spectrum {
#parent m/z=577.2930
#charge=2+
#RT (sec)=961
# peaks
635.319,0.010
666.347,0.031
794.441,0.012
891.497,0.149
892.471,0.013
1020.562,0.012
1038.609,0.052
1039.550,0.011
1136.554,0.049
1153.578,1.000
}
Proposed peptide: DFPKFLKSGD [99%]
Precursor error: -8.7 ppm; Intensity explained: 16%; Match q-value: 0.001; Source protein: Elongation factor 1-alpha (eef-1A.1, P53013); Neutral mass: 1152.571 Da; Peptide ends: one end was not made by the enzyme; Residues the ladder does not order: D1-F2, L6-G9
Peak assignments:
635.319	b5
666.347	y6
794.441	y7
891.497	y8
1020.562	b9

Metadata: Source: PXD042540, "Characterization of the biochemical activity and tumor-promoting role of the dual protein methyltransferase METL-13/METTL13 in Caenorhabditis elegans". Organism of origin: Caenorhabditis elegans. The study tests whether the C. elegans METTL13 ortholog METL-13 methylates elongation factor EEF-1A at the N-terminal G2 and at K55, as the human enzyme does. EEF-1A was enriched from wild-type and metl-13(tm6870) mutant worm extracts, and its methylation was measured by LC-MS/MS. Proteolysis: Glu-C.